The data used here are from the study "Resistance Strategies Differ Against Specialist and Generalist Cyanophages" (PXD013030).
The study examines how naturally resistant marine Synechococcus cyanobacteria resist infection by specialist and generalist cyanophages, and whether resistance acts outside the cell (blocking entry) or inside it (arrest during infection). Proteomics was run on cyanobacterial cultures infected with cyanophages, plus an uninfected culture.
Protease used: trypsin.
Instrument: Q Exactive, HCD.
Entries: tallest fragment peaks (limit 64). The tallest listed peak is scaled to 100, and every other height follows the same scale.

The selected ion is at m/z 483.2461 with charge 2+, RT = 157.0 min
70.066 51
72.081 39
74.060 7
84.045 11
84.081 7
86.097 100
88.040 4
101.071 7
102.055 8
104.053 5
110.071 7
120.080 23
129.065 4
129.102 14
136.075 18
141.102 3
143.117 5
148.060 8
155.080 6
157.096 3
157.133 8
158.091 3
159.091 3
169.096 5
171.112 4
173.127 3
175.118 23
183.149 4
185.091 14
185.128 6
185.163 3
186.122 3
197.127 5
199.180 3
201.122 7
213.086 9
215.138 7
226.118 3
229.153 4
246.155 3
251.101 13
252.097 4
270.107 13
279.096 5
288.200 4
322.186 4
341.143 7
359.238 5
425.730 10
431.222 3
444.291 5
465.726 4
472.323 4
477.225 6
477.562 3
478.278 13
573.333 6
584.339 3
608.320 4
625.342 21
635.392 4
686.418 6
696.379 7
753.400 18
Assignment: DPGAFGVFR 0.99
Mods: none
Formula: C45H64N12O12
Calculated mass: 964.4767 Da
Precursor error: +1.0 ppm
Matched intensity: 49%
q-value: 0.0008
Measured neutral mass: 964.478 Da
Stretches of unproven order: G6-V7
Interpreted peaks: imm. P = 70.066, imm. V = 72.081, imm. F = 120.080, y1 = 175.118, y5 = 625.342, y7 = 753.400, a2 = 185.091, internal-GV-CO = 129.102, b3 = 270.107, y4 = 478.278, y8++ = 425.730, b2 = 213.086, y6 = 696.379, internal-GA-CO = 101.071, b4 = 341.143, internal-PG = 155.080, b3-H2O = 252.097, a1 = 88.040, y5-NH3 = 608.320, y2 = 322.186, internal-GA = 129.065, y1-NH3 = 158.091, internal-GV = 157.096, internal-PGA = 226.118